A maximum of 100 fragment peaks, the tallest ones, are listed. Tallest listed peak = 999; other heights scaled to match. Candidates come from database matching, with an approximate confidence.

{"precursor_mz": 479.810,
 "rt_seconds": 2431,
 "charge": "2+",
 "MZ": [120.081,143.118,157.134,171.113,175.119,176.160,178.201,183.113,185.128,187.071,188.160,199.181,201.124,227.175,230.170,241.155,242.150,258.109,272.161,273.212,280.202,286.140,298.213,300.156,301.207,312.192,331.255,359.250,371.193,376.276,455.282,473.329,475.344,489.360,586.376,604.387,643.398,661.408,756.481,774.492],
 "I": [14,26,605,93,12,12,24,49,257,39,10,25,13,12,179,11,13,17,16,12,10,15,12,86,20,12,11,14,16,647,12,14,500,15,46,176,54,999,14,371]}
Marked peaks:
- 376.276: y1 +K(tmt)
- 475.344: y2 +V
- 604.387: y3 +E
- 661.408: y4 +G
- 774.492: y5 +L
- 185.128: b2 +AI
- 298.213: b3 +L
- 359.250: y1-NH3
- 586.376: y3-H2O
- 643.398: y4-H2O
- 756.481: y5-H2O
- 280.202: b3-H2O
- 157.134: a2
- 143.118: int. LG-CO
- 171.113: int. LG
- 187.071: int. GE
- 199.181: int. IL-CO
- 227.175: int. IL
- 286.140: int. GEV
- 300.156: int. LGE
- 230.170: intact tag
Rank 1: AILGEVK(tmt) - 99%
Formula: C41[13C]4H80N9[15N]O12
Intensity explained: 93%
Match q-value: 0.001
Observed mass: 957.605 Da

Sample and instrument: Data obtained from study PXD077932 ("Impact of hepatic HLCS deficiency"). The sample was taken from Mus musculus. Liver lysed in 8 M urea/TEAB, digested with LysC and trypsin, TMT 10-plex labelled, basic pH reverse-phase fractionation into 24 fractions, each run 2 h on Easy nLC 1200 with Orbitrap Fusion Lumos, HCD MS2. Recorded for this sample: run type: fraction series; material: liver; genotype: Hlcs floxed; time: 24 h fasted; tmt mix: eGFP-injected control and iCre-injected Hlcs liver knockout; fraction: 15. For digestion, trypsin was used. Run on Orbitrap Fusion Lumos, fragmented with HCD.